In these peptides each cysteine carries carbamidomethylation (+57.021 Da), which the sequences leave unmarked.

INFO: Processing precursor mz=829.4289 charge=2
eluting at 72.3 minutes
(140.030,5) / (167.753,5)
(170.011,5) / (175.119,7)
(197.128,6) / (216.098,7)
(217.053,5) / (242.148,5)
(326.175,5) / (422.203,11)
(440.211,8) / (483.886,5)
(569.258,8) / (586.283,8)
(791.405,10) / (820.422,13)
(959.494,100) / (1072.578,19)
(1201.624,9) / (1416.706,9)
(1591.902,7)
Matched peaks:
ion	m/z
y1	175.119
int PV	197.128
int NT	216.098
b2	242.148
b4-NH3	440.211
b5-NH3	569.258
b5	586.283
y6	791.405
p-H2O++	820.422
y8	959.494
y9	1072.578
y10	1201.624
y12	1416.706
Best hit: QLNTEIPAPVQYER (90%)
Modifications: none; Theoretical neutral mass: 1656.8471 Da; Precursor mass error: -2.3 ppm; Intensity explained: 82%; Bonds covered: 6 of 13; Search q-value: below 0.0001; Protein: NADPH dehydrogenase (namA, P54550); Residues: 323-336; Species: Bacillus subtilis; Measured neutral mass: 1656.843 Da

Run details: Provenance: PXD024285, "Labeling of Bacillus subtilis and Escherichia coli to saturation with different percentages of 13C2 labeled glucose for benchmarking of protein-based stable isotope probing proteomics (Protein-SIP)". Species in the dataset: Escherichia coli and Bacillus subtilis subsp. subtilis 6051-HGW. Conditions of this sample: strain: ATCC 6051; material: cells; medium: Bacillus minimal medium with glucose; treatment: glucose-2-13C labeling; dose: 0% 13C2 glucose (natural abundance). Enzyme used for proteolysis: trypsin. Acquisition details: instrument Q Exactive Plus, fragmentation HCD.